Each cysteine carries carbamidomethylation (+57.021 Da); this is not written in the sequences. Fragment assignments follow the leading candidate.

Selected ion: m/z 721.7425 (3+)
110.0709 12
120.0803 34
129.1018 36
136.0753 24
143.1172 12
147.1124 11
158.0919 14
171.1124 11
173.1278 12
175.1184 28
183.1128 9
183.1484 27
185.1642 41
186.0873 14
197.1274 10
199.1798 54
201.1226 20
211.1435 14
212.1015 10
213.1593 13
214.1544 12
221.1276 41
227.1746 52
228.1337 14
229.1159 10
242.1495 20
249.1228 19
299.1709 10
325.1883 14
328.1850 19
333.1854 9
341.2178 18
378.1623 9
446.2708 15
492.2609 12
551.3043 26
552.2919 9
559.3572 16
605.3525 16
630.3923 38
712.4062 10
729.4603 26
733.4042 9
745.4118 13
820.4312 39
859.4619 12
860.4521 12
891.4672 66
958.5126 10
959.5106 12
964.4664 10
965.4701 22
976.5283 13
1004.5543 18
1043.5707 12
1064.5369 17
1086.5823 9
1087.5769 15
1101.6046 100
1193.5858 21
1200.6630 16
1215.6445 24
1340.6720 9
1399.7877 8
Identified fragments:
y1 +R: 175.1184
y3 +TG: 333.1854
y4 +I: 446.2708
y5 +I: 559.3572
y6 +A: 630.3923
y7 +V: 729.4603
y13: 1399.7877
b2 +LV: 213.1593
b3 +D: 328.1850
y1-NH3: 158.0919
a2: 185.1642
int AQV: 299.1709
immonium H: 110.0709
Call: LVDLSHVIDKDAQVAIITGR
Assignment confidence: near certain, 99%
PTMs: none
Elemental formula: C95H163N27O30
Error: -0.1 ppm
Explained intensity: 19%
Backbone bonds with an ion: 9 of 19
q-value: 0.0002
Observed mass: 2162.206 Da
Stretches of unproven order: L1-V2, L4-V7, I8-Q13, T18-G19

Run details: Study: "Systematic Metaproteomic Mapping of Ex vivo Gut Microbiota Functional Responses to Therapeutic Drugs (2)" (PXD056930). Recorded for this sample: organism: human gut metagenome; material: feces (ex vivo cultured gut microbiota). Peptides were generated by digestion with trypsin. Acquisition details: instrument Orbitrap Exploris 480, fragmentation HCD.